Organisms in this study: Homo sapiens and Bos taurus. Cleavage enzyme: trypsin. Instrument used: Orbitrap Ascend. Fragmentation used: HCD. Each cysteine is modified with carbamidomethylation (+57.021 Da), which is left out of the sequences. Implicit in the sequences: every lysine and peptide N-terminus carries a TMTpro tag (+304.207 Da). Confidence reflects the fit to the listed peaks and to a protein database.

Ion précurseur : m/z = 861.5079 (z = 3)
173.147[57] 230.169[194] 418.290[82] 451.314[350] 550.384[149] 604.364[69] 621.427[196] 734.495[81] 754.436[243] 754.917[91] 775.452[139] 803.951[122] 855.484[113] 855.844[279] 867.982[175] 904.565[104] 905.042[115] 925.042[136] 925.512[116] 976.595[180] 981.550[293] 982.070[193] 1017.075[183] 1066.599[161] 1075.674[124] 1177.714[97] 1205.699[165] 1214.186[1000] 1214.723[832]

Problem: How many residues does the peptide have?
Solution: Peptide length = 15 residues.

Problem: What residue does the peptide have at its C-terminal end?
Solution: The residue is lysine (K).

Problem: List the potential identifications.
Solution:
  LLEDKNGEVQNLAVK	confident, 99%

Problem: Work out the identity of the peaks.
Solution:
418.290: b1
451.314: y1
550.384: y2
604.364: b5 2+
621.427: y3
734.495: y4
754.436: b8 2+
775.452: b4
803.951: b9 2+
855.844: precursor-NH3 3+
867.982: b10 2+
904.565: y11 2+
976.595: y6
981.550: b12 2+
1017.075: b13 2+
1066.599: b14 2+
1075.674: y7

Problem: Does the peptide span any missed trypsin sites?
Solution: The sequence shows 1: after K5.